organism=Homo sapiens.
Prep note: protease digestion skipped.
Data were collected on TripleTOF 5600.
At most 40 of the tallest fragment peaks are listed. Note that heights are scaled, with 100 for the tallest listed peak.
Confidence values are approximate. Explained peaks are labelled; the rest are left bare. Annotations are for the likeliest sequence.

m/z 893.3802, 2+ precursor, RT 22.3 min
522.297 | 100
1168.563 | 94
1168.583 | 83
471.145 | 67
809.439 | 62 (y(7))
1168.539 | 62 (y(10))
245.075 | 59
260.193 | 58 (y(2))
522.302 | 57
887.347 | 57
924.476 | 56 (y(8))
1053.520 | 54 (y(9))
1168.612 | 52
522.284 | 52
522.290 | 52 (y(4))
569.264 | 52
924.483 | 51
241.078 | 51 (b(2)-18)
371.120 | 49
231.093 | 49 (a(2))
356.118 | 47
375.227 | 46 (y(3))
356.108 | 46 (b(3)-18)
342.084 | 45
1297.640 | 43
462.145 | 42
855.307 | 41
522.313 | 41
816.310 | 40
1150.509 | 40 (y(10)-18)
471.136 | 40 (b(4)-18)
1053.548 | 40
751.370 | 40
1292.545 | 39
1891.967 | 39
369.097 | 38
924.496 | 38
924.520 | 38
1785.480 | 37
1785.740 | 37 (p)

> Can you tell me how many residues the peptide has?
Length: 15 residues.

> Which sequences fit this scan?
EEDDEDEDSTVFDIK - firm, 99%

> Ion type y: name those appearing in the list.
y2, y3, y4, y7, y8, y9 and y10.

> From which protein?
Membrane protein FAM174B (FAM174B, Q3ZCQ3), residues 143 to 157.

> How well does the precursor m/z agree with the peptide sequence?
Error in ppm: +19.4 (calculated m/z 893.3629).